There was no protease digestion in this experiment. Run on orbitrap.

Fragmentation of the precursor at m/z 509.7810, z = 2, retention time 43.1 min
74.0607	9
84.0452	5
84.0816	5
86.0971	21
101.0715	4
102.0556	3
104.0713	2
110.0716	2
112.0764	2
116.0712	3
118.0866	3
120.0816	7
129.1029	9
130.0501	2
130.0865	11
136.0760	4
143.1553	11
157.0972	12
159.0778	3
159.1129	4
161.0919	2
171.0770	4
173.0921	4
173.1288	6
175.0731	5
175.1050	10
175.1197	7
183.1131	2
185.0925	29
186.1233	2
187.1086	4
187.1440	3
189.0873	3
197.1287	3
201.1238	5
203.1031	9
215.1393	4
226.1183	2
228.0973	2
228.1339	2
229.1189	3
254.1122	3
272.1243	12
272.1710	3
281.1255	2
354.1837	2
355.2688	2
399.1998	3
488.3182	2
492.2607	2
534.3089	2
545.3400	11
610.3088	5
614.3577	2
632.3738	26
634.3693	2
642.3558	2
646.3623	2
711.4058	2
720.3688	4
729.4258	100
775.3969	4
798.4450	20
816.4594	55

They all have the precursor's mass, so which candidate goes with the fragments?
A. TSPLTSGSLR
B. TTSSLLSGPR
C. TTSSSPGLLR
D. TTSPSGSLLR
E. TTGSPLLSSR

(D)
Ion matches (b and y): 2 for A, 5 for B, 4 for C, 7 for D and 3 for E.

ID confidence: 99%
Peak labels: 74.0607 -> a1, 86.0971 -> imm. L/I, 161.0919 -> internal TS-CO, 171.0770 -> internal TS-H2O, 173.1288 -> internal SL-CO, 175.1197 -> y1, 183.1131 -> internal SL-H2O, 185.0925 -> b2-H2O, 189.0873 -> internal TS, 201.1238 -> internal SL, 203.1031 -> b2, 272.1243 -> b3-H2O, 488.3182 -> y4, 545.3400 -> y5, 614.3577 -> y6-H2O, 632.3738 -> y6, 729.4258 -> y7, 798.4450 -> y8-H2O, 816.4594 -> y8